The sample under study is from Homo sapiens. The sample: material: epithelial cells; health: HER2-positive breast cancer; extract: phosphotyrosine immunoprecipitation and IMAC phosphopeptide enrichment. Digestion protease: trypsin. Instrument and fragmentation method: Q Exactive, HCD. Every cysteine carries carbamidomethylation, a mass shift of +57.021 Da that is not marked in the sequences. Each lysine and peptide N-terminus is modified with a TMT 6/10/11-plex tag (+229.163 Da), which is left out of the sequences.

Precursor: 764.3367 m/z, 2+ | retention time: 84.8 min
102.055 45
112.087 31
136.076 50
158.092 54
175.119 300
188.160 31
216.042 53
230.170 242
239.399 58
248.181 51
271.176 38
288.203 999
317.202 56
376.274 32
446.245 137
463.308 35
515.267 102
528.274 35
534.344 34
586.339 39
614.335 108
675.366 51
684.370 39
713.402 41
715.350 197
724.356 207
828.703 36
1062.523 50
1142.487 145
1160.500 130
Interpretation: SES[+79.9663]VVY[+79.9663]ADIR (high)
Formula: C57[13C]4H101N14[15N]O26P2
Intensity explained: 76%
Source protein: Myelin protein zero-like protein 1 (MPZL1, O95297)
Neutral mass: 1526.659 Da
Assignments: 288.203: y2, 175.119: y1, 230.170: cleaved tag, 715.350: precursor-H3PO4^2+, 1142.487: b8-H3PO4, 446.245: b2, 614.335: b4-H3PO4, 515.267: b3-H3PO4, 317.202: b1, 158.092: y1-NH3, 216.042: Imm-Y(ph), 136.076: Imm-Y, 102.055: Imm-E, 713.402: b5-H3PO4, 271.176: y2-NH3, 112.087: Imm-R-NH3